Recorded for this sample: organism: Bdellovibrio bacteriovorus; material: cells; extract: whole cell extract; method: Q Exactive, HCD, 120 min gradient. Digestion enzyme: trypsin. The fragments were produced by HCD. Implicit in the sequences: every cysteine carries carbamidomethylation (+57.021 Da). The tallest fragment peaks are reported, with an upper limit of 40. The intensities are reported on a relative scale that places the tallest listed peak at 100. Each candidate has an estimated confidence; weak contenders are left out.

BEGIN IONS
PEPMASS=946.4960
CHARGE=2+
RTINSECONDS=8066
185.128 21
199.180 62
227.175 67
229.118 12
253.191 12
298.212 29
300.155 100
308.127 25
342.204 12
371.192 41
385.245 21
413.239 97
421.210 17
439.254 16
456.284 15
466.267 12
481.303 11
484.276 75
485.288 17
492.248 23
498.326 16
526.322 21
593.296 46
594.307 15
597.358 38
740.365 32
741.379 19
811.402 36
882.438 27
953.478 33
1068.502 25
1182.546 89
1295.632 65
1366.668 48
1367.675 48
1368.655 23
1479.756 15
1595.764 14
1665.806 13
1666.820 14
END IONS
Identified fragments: no assignments
Interpretation: none found
Neutral mass: 1890.977 Da